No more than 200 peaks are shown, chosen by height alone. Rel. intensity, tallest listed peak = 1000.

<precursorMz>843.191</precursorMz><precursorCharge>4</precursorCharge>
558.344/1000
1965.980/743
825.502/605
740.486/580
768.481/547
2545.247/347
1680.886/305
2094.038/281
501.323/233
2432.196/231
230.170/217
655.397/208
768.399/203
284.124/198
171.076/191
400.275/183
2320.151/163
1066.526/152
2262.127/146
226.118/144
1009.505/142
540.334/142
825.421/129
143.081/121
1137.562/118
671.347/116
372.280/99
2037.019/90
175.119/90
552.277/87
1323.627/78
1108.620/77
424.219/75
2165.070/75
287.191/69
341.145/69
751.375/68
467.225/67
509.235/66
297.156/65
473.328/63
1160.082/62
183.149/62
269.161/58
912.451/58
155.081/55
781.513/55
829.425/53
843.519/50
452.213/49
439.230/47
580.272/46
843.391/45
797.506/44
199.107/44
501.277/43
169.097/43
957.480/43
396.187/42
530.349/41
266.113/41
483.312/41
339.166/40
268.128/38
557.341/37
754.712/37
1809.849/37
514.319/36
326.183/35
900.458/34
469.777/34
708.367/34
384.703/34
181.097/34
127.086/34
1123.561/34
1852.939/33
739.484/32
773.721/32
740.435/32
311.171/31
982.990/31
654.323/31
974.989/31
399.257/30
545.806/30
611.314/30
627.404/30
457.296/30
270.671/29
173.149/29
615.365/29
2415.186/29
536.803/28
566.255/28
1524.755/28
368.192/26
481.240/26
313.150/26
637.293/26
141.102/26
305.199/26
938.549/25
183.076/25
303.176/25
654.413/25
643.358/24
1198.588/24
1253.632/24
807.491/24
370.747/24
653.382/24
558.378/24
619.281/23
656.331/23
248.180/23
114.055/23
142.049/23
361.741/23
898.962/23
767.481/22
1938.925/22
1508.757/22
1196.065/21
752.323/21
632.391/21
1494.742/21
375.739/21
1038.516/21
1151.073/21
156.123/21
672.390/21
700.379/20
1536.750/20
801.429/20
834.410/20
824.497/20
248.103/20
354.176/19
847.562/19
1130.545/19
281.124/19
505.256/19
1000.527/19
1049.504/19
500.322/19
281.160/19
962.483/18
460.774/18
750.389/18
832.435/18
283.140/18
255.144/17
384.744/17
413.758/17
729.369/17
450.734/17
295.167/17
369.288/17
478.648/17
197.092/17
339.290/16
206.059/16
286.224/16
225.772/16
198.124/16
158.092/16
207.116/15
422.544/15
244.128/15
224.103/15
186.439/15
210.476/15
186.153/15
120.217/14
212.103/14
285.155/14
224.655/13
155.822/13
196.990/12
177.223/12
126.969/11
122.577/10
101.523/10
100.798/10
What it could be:
1. (tmt)-GLTGPIGP(ox)P(ox)GPAGAP(ox)GDK(tmt)GEAGPSGPP(ox)GPTGAR | 75%
2. something else | 25%
Ions assigned: 127.09 = internal-GP-CO, 141.10 = internal-PA-CO, 143.08 = internal-GP(ox)-CO, 155.08 = internal-GP, 158.09 = y1-NH3, 169.10 = internal-PA, 171.08 = internal-GP(ox), 175.12 = y1, 181.10 = internal-PT-H2O, 199.11 = internal-PT, 226.12 = internal-GPA, 230.17 = intact tag, 268.13 = internal-P(ox)GP, 283.14 = internal-GPAG, 284.12 = internal-GP(ox)P(ox), 287.19 = b1, 297.16 = internal-PAGA, 303.18 = y3, 313.15 = internal-AGAP(ox), 339.17 = internal-P(ox)GPA, 341.15 = internal-GP(ox)P(ox)G, 372.28 = a2, 384.70 = y8++, 396.19 = internal-P(ox)GPAG, 400.28 = b2, 452.21 = internal-P(ox)P(ox)GPA, 467.23 = internal-P(ox)GPAGA, 473.33 = a3, 483.31 = b3-H2O, 501.28 = y5, 501.32 = b3, 505.26 = y11++, 509.24 = internal-P(ox)P(ox)GPAG, 530.35 = a4, 540.33 = b4-H2O, 558.34 = b4, 615.37 = internal-K(tmt)GEA, 627.40 = a5, 643.36 = internal-P(ox)GDK(tmt), 654.32 = y7-NH3, 655.40 = b5, 671.35 = y7, 700.38 = internal-P(ox)GDK(tmt)G, 740.49 = a6, 750.39 = y8-H2O, 751.38 = y8-NH3, 754.71 = y23+++, 768.40 = y8, 768.48 = b6, 773.72 = y24+++, 797.51 = a7, 807.49 = b7-H2O, 825.42 = y9, 825.50 = b7, 829.43 = internal-P(ox)GDK(tmt)GE, 832.44 = y16-NH3++, 912.45 = y10, 938.55 = b8, 974.99 = y19-NH3++, 1009.51 = y11, 1038.52 = y21-H2O++, 1049.50 = y12-NH3, 1066.53 = y12, 1108.62 = b10, 1137.56 = y13, 1151.07 = y24-H2O++, 1160.08 = y24++, 1323.63 = y15, 1680.89 = y16, 1852.94 = y18, 1965.98 = y19, 2037.02 = y20, 2094.04 = y21, 2165.07 = y22, 2262.13 = y23, 2415.19 = y25-NH3, 2432.20 = y25, 2545.25 = y26

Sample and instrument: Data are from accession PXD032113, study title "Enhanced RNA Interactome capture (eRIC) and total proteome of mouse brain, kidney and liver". The material is from Mus musculus. Protease used: trypsin. The data come from Orbitrap Fusion Lumos.